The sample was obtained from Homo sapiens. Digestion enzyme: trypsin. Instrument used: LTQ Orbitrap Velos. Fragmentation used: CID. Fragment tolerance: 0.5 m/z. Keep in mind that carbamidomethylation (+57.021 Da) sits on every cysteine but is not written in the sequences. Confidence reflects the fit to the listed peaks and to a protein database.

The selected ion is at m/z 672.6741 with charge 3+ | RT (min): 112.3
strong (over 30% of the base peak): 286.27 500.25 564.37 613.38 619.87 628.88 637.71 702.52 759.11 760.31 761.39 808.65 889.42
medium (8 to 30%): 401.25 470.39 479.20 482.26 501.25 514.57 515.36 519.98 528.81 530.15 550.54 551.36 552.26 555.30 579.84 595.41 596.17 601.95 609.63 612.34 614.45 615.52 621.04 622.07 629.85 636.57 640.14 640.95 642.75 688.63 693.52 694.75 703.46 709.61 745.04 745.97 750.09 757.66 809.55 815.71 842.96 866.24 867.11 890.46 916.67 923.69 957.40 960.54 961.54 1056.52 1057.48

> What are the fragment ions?
286.27 [y2], 401.25 [y3], 470.39 [b9-H2O^2], 479.20 [b9^2], 482.26 [y4-H2O], 500.25 [y4], 501.25 [y4 isotope], 528.81 [b10^2], 555.30 [b11-H2O^2], 564.37 [b11^2], 613.38 [y5], 614.45 [y5 isotope], 619.87 [b12-H2O^2], 628.88 [b12^2], 702.52 [b13^2], 759.11 [b14^2], 808.65 [b15^2], 815.71 [y14^2], 889.42 [y7], 890.46 [y7 isotope], 916.67 [b17^2], 923.69 [y16^2], 957.40 [b9], 960.54 [y8], 1056.52 [b10]

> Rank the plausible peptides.
GLSEGHTFQVAEFIVDTR[+10.0083]
Assignment confidence: 0.99

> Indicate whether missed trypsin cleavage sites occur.
No missed sites.

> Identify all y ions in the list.
y2, y3, y4, y5, y7, y8, y14 and y16.